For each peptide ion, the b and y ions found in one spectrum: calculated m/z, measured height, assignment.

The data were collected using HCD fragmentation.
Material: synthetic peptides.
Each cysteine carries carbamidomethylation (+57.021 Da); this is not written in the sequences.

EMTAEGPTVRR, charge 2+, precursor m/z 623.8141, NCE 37
175.1190	62	y1
261.0904	27	b2
314.6981	11	y5²⁺
331.2201	3	y2
343.2088	100	y6²⁺
362.1380	14	b3
407.7301	7	y7²⁺
433.1751	3	b4
443.2487	12	y8²⁺
493.7725	28	y9²⁺
531.3362	3	y4
559.2928	38	y10²⁺
562.2177	2	b5
628.3889	10	y5
685.4104	35	y6
814.4530	11	y7
885.4901	11	y8
986.5378	10	y9
1072.5092	14	b10

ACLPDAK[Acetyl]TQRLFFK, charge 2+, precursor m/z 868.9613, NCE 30
147.1128	9	y1
232.0750	67	b2
294.1812	17	y2
345.1591	13	b3
441.2496	7	y3
554.3337	1	y4
590.8455	16	y9²⁺
592.2980	4	b10²⁺
648.3589	5	y10²⁺
648.8401	3	b11²⁺
696.8853	100	y11²⁺
710.4348	5	y5
722.3743	1	b12²⁺
753.4274	31	y12²⁺
833.4427	4	y13²⁺
838.4934	5	y6
939.5411	15	y7
1109.6466	10	y8
1180.6837	19	y9
1183.5889	4	b10
1295.7107	8	y10
1296.6729	4	b11
1392.7634	74	y11
1443.7413	10	b12
1505.8475	6	y12
1590.8097	3	b13

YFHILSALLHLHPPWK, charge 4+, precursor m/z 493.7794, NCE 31
147.1128	11	y1
264.1525	38	y4²⁺
311.1390	3	b2
343.1994	3	y8³⁺
380.8941	4	y9³⁺
430.2449	23	y3
448.1979	54	b3
457.7534	35	y7²⁺
514.2954	36	y8²⁺
527.2977	100	y4
554.6595	23	y14³⁺
561.2820	18	b4
570.8375	23	y9²⁺
598.3348	11	b10²⁺
603.6823	19	y15³⁺
606.3560	17	y10²⁺
649.8720	40	y11²⁺
664.3566	19	y5
674.3661	5	b5
706.4141	14	y12²⁺
761.3981	5	b6
762.9561	12	y13²⁺
777.4406	13	y6
832.4352	10	b7
914.4995	13	y7
945.5193	5	b8
1027.5836	3	y8

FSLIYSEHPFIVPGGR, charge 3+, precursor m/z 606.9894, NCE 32
175.1190	3	y1
193.6110	2	y4²⁺
235.1077	22	b2
289.1619	2	y3
348.1918	8	b3
386.2146	35	y4
421.7478	7	y8²⁺
461.2758	2	b4
485.2831	14	y5
490.2773	12	y9²⁺
554.7985	3	y10²⁺
679.8462	58	y12²⁺
736.3882	30	y13²⁺
745.4355	8	y7
792.9303	17	y14²⁺
836.4463	12	y15²⁺
842.4883	100	y8
979.5472	10	y9
1108.5898	3	y10
1195.6218	5	y11
1358.6852	3	y12

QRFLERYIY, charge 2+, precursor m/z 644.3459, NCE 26
182.0812	23	y1
285.1670	18	b2
295.1652	16	y2
415.7352	35	b6²⁺
497.2669	24	b7²⁺
553.8089	100	b8²⁺
580.3166	6	y8²⁺
614.3297	36	y4
674.3621	27	b5
856.4564	13	y6
1003.5247	47	y7

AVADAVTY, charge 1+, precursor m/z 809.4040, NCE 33
171.1128	41	b2
182.0812	5	y1
242.1499	28	b3
283.1288	26	y2
357.1768	100	b4
428.2140	99	b5
527.2824	11	b6
628.3301	4	b7

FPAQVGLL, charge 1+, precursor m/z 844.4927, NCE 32
132.1019	2	y1
245.1284	25	b2
245.1860	4	y2
302.2074	3	y3
316.1656	24	b3
401.2758	4	y4
444.2242	100	b4
529.3344	8	y5
543.2925	52	b5
600.3140	25	b6
697.4243	13	y7
713.3981	26	b7

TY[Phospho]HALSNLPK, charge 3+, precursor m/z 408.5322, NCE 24
147.1128	16	y1
241.5754	9	b3²⁺
244.1656	84	y2
277.0940	11	b4²⁺
279.6659	5	y5²⁺
333.6360	14	b5²⁺
336.2080	4	y6²⁺
345.0846	2	b2
357.2496	16	y3
377.1520	4	b6²⁺
434.1735	13	b7²⁺
440.2560	7	y8²⁺
471.2926	20	y4
482.1435	45	b3
490.7155	6	b8²⁺
553.1807	59	b4
558.3246	100	y5
561.7708	71	y9²⁺
666.2647	16	b5
671.4086	16	y6
742.4457	6	y7
753.2968	5	b6
867.3397	22	b7
980.4237	6	b8

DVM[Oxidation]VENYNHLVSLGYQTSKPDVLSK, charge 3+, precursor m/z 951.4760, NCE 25
147.1128	16	y1
215.1026	21	b2
234.1448	37	y2
347.2289	11	y3
362.1380	100	b3
446.2973	26	y4
461.2065	32	b4
487.7795	11	y9²⁺
590.2490	21	b5
633.3405	16	y11²⁺
658.3770	53	y6
661.8512	21	y12²⁺
718.3932	11	y13²⁺
761.9092	21	y14²⁺
794.3772	11	b14²⁺
811.4434	11	y15²⁺
867.9855	5	y16²⁺
873.5040	21	y8
936.5149	11	y17²⁺
974.5517	37	y9
993.5364	16	y18²⁺
1075.0680	16	y19²⁺
1102.6102	16	y10
1118.4572	5	b9
1132.0895	26	y20²⁺
1196.6108	47	y21²⁺
1204.0653	11	b21²⁺
1246.1450	26	y22²⁺
1265.6736	5	y11
1319.6627	5	y23²⁺
1322.6951	21	y12
1330.6096	26	b11
1417.6416	5	b12
1522.8112	11	y14
1530.7257	5	b13